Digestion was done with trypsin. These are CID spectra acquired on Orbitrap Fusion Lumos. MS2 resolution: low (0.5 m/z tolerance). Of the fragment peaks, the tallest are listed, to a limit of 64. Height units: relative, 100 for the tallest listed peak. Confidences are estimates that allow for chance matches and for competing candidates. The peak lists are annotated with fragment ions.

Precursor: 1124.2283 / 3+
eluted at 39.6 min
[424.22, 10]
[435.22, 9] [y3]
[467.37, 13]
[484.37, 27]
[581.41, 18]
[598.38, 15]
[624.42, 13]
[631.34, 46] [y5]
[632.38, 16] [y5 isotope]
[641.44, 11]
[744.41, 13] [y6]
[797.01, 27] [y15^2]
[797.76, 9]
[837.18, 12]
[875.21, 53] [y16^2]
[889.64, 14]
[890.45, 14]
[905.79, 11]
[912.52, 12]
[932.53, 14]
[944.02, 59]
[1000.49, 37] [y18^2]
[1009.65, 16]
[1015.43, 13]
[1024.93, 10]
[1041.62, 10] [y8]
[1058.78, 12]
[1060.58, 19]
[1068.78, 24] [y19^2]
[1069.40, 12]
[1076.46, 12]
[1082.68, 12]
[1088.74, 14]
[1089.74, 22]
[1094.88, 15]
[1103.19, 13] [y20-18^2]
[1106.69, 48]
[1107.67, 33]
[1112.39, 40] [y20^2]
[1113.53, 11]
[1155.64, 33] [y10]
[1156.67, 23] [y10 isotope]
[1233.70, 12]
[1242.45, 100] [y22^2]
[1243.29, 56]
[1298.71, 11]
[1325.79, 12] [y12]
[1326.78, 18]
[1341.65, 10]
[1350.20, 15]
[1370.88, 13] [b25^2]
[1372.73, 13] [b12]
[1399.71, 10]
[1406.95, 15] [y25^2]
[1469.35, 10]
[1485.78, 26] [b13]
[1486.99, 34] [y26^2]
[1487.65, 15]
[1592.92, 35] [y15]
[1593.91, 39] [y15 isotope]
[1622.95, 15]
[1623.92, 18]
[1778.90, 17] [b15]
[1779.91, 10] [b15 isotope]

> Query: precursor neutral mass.
It is 3369.663 Da, since (m/z − 1.00728) × 3 gives that value.

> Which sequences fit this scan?
VIDAC[Carbamidomethyl]NSQPYSHIHRPGIAVGGHC[Carbamidomethyl]IPVYPR
Estimated confidence: 0.99